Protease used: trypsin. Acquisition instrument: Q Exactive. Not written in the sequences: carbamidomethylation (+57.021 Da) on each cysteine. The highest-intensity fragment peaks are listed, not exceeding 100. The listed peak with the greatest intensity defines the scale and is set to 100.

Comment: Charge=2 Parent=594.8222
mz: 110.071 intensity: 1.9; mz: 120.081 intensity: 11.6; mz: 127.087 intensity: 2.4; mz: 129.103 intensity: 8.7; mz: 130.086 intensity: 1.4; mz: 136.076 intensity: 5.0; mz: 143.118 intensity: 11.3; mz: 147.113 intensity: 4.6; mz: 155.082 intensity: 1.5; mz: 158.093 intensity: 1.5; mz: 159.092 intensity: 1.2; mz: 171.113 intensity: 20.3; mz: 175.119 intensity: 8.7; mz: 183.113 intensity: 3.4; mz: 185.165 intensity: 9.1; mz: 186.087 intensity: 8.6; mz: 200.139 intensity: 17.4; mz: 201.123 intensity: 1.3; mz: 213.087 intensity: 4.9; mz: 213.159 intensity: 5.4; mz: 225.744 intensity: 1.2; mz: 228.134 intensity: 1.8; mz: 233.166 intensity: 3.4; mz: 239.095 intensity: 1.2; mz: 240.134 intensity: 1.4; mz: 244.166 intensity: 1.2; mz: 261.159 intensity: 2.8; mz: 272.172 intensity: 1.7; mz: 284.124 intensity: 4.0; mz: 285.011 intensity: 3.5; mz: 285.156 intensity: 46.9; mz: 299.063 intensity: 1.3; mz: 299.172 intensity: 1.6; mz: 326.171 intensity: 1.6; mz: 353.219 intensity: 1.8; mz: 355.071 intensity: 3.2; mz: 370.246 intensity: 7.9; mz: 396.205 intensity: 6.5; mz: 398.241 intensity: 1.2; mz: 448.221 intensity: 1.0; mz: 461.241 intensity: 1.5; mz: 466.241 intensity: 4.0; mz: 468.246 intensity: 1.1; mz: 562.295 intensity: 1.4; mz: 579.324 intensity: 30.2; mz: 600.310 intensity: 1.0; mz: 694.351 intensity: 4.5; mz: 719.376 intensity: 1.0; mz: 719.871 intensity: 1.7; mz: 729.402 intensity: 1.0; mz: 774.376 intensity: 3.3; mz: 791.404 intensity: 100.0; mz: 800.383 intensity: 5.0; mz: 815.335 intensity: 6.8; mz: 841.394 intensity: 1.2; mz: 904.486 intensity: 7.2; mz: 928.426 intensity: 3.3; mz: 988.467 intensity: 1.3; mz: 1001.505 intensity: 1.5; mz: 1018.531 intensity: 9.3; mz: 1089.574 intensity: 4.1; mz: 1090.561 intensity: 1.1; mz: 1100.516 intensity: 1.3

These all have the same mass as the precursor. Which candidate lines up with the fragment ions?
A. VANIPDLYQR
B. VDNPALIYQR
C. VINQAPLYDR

(A)

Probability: 0.99
Labelled peaks:
175.119,y1
466.241,y3
579.324,y4
694.351,y5
791.404,y6
396.205,y6++
904.486,y7
1018.531,y8
1089.574,y9
171.113,b2
285.156,b3
398.241,b4
158.093,y1-NH3
562.295,y4-NH3
774.376,y6-NH3
1001.505,y8-NH3
143.118,a2
370.246,a4
186.087,internal-AN
200.139,internal-NI-CO
213.087,internal-PD
228.134,internal-NI
299.172,internal-ANI
326.171,internal-IPD
136.076,imm Y